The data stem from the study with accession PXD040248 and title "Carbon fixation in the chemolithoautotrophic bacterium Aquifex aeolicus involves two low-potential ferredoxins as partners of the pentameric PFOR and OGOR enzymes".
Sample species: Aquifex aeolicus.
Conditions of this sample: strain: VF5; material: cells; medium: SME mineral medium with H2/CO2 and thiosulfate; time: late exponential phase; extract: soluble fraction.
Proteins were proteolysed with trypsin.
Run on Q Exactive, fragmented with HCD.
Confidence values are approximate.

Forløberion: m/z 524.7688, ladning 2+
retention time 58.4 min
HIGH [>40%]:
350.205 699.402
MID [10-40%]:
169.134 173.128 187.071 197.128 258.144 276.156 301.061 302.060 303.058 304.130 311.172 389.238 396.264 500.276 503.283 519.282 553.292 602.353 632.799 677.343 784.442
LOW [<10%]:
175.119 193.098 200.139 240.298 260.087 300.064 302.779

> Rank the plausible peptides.
EGYPVNIEK
Probability correct: 0.99
Lower-ranked matches: none found

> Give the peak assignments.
{"169.134": "int. PV-CO", "187.071": "b2", "197.128": "int. PV", "258.144": "y2-H2O", "276.156": "y2", "311.172": "int. PVN", "350.205": "y6++", "389.238": "y3", "503.283": "y4", "602.353": "y5", "699.402": "y6"}